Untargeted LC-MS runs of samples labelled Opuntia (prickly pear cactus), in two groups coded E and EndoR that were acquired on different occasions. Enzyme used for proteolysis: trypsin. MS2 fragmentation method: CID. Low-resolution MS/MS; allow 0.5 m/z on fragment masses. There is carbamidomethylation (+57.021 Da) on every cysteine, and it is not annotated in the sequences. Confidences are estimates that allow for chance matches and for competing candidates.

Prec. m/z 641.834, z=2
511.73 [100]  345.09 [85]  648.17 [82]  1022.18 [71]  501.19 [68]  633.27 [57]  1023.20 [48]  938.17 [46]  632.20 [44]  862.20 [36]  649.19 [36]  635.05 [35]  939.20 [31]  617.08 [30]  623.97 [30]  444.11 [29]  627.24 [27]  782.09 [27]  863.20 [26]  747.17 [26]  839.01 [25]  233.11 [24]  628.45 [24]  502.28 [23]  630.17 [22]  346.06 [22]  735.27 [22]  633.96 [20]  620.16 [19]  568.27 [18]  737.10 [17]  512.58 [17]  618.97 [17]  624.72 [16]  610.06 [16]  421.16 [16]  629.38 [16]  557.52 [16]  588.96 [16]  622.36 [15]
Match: FLCDVFGVGLR - confident, 99%
Formula: C59H91N15O15S
Calculated monoisotopic mass: 1281.6540 Da
Intensity explained: 64%
Bond coverage: 8 of 10
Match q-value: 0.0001
Precursor neutral mass: 1281.653 Da
Order not fixed by the main ion series: G9-R11
Peak labels:
511.73 [100](y9^2+)  345.09 [85](y3)  648.17 [82](y6)  1022.18 [71](y9)  501.19 [68](y5)  633.27 [57](unassigned)  1023.20 [48](y9 13C)  938.17 [46](b8)  632.20 [44](unassigned)  862.20 [36](y8)  649.19 [36](y6 13C)  635.05 [35](b5)  939.20 [31](b8 13C)  617.08 [30](b5-18)  623.97 [30](unassigned)  444.11 [29](y4)  627.24 [27](unassigned)  782.09 [27](b6)  863.20 [26](unassigned)  747.17 [26](y7)  839.01 [25](b7)  233.11 [24](unassigned)  628.45 [24](unassigned)  502.28 [23](y5 13C)  630.17 [22](y6-18)  346.06 [22](unassigned)  735.27 [22](unassigned)  633.96 [20](unassigned)  620.16 [19](unassigned)  568.27 [18](y10^2+)  737.10 [17](unassigned)  512.58 [17](unassigned)  618.97 [17](unassigned)  624.72 [16](unassigned)  610.06 [16](unassigned)  421.16 [16](unassigned)  629.38 [16](unassigned)  557.52 [16](unassigned)  588.96 [16](unassigned)  622.36 [15](unassigned)